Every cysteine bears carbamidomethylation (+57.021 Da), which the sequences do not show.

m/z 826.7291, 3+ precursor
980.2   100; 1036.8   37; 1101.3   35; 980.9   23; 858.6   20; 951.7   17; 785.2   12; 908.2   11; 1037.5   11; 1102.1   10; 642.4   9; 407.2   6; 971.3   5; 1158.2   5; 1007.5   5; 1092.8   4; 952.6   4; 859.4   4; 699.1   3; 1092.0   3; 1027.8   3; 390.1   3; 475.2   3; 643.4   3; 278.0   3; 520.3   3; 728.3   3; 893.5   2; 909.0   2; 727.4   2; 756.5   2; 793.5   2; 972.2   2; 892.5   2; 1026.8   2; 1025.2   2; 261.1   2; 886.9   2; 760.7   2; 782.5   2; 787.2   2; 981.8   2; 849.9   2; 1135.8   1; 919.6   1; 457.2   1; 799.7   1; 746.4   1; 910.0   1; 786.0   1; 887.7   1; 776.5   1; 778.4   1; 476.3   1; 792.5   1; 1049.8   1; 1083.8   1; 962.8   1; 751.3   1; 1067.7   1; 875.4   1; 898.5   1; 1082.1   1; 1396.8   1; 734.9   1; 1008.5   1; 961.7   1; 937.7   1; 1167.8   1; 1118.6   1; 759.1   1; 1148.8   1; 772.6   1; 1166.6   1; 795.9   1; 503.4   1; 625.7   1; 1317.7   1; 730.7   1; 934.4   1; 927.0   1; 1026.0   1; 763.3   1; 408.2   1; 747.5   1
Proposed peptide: YNEIGSVFGDFNKDSYPGLVEK (confidence 0.99)
Modified residues: none | Formula: C113H164N26O37 | Theoretical neutral mass: 2477.1751 Da | Error: -3.9 ppm | Bonds covered: 11 of 21 | Taxon: Mesomycoplasma hyopneumoniae | Measured neutral mass: 2477.165 Da | Order not shown by the fragments: Y1-N2, F8-G9, F11-K13, S15-Y16, P17-K22
Fragment matches:
| m/z | ion |
|---|---|
| 642.4 | y6 |
| 892.5 | y8 |
| 1007.5 | y9 |
| 699.1 | y12(2+) |
| 756.5 | y13(2+) |
| 858.6 | y15(2+) |
| 908.2 | y16(2+) |
| 951.7 | y17(2+) |
| 980.2 | y18(2+) |
| 1036.8 | y19(2+) |
| 1101.3 | y20(2+) |
| 278.0 | b2 |
| 407.2 | b3 |
| 520.3 | b4 |
| 1092.0 | y20-18(2+) |
| 390.1 | b3-17 |
| 893.5 | b8-17 |
| 727.4 | b13-18(2+) |
| 785.2 | y14(2+) or b14-18(2+) |
| 408.2 | b3 iso1 |
| 643.4 | y6 iso1 |
| 1008.5 | y9 iso1 |

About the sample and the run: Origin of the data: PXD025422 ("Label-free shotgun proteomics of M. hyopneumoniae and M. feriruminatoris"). Organisms in this study: Mesomycoplasma hyopneumoniae 232 and Mycoplasma feriruminatoris. Conditions of this sample: strain: 232; material: cells; medium: Hayflick medium without glucose with 0.5% sodium pyruvate; time: 48 h growth. Enzyme used for proteolysis: trypsin. Mass spectrometer LTQ Orbitrap Velos, fragmentation CID. MS2 resolution: low (0.5 m/z tolerance).